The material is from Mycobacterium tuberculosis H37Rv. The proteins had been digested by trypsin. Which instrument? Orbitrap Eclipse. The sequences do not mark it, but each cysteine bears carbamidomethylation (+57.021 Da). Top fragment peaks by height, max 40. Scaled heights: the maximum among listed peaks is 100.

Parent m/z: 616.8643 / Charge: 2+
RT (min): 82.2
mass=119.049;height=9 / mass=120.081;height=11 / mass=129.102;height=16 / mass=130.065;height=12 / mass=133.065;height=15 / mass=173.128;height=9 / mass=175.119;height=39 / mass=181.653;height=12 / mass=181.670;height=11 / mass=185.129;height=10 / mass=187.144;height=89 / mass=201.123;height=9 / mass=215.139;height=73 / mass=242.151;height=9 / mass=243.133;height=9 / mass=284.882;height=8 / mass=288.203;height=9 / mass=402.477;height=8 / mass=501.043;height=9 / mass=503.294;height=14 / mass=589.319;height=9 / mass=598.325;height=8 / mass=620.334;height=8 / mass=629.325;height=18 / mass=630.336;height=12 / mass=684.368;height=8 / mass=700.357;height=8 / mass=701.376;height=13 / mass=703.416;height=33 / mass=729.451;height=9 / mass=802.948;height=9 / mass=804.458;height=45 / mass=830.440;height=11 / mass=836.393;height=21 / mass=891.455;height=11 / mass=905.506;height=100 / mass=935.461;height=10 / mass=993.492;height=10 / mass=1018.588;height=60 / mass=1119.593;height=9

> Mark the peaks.
905.506 -> y8+; 187.144 -> a2+; 215.139 -> b2+; 1018.588 -> y9+; 804.458 -> y7+; 175.119 -> y1+; 703.416 -> y6+; 503.294 -> y4+; 173.128 -> SL-CO internal; 242.151 -> LQ internal; 201.123 -> SL internal

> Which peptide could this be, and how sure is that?
TLITTSLSLQR, 0.99

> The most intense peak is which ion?
You are looking at y8+ at m/z 905.506, which corresponds to the last 8 residues (TTSLSLQR), charge 1+.

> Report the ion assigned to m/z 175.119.
m/z 175.119 corresponds to y1+, i.e. the last residue (R), charge 1+.

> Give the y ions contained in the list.
y1, y4, y6, y7, y8 and y9.

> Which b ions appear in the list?
b2.